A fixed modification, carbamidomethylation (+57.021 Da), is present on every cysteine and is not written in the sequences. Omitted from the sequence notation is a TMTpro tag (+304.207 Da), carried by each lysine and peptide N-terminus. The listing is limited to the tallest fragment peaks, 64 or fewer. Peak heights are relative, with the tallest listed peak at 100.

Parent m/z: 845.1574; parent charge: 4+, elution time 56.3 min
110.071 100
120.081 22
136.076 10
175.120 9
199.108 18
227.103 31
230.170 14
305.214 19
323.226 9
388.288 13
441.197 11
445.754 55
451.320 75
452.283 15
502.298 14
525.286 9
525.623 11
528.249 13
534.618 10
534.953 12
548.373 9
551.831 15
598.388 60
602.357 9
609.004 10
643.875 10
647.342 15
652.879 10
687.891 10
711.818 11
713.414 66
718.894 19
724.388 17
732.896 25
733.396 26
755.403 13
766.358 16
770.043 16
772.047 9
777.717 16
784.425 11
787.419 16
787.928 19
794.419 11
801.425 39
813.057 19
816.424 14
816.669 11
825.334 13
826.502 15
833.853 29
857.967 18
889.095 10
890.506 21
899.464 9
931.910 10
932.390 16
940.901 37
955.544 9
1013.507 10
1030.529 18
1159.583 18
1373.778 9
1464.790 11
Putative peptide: RNTVDLVTTCHIHS(+79.97)SSDDEIDFK
Posterior probability: 0.35
Lower-ranked matches: RNTVDLVTTCHIHSS(+79.97)SDDEIDFK (confidence 0.30); RNTVDLVTTCHIHSSS(+79.97)DDEIDFK (confidence 0.25)
The site of the modification is ambiguous.
Source protein: Serine/threonine-protein phosphatase 6 regulatory subunit 3 (PPP6R3, Q5H9R7)
Neutral mass: 3376.600 Da
Assigned peaks under the best match:
ion	m/z
imm(H)	110.071
imm(F)	120.081
cleaved tag	305.214
b5++	445.754
y1+	451.320
b6++	502.298
b11+++	534.618
b11+++ iso1	534.953
b7++	551.831
y2+	598.388
b8++	602.357
b9-H2O++	643.875
b9++	652.879
y3+	713.414
b10-NH3++	724.388
b10++	732.896
b10++ iso1	733.396
b11++	801.425
y4+	826.502
b12++	857.967
b5+	890.506
y5+	955.544
b10+	1464.790

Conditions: The sample originates from Homo sapiens. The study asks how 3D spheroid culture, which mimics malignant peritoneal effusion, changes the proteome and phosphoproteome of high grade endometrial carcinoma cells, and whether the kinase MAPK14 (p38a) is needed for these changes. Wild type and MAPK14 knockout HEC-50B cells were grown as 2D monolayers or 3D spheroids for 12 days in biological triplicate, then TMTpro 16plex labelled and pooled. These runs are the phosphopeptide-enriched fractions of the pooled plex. Recorded for this sample: strain: HEC-50B; material: cells; time: 12 days culture; extract: phosphopeptides (Fe-NTA enrichment); mixed conditions: wild type and MAPK14 knockout, 2D monolayer and 3D spheroid; fraction: 4. Protease used: trypsin. Setup: Orbitrap Exploris 480, HCD.